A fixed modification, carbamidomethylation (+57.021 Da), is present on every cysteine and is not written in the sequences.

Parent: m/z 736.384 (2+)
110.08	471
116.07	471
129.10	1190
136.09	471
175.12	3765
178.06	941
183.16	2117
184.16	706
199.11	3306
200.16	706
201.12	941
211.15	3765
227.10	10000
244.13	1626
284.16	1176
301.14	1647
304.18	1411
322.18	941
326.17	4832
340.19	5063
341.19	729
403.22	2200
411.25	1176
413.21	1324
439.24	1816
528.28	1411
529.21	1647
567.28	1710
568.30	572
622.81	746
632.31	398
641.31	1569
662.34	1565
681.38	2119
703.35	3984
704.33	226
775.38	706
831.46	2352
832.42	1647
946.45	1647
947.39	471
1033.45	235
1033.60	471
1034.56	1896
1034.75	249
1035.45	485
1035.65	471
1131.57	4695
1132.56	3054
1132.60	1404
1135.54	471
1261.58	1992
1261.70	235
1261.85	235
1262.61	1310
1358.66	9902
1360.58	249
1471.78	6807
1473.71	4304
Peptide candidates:
- IPEVSDKHYVER (0.99)
Matched intensity: 47%
Protein match: Vitellogenin (Vg, B6ZIV7)
Protein positions: 447-458
Protein's organism: Ornithodoros moubata
Neutral mass: 1470.753 Da
Fragment ions: 175.12 -> y1, 183.16 -> a2, 184.16 -> a2 M+1, 211.15 -> b2, 322.18 -> b3-H2O, 326.17 -> int(PEV), 340.19 -> b3, 403.22 -> y3, 439.24 -> b4, 528.28 -> int(KHYV), 622.81 -> y10-NH3(2+), 641.31 -> b6, 703.35 -> y5, 831.46 -> y6, 946.45 -> y7, 1132.56 -> y9, 1261.58 -> y10, 1262.61 -> y10 M+1, 1358.66 -> y11

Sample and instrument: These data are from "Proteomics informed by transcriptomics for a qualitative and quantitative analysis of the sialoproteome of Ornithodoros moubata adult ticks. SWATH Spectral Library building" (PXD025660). The sample originates from Ornithodoros moubata. Conditions of this sample: material: saliva; time: adult, newly moulted, 4 months old; treatment: pilocarpine-stimulated salivation. Protein digestion was performed with trypsin. Spectrometer: TripleTOF 6600.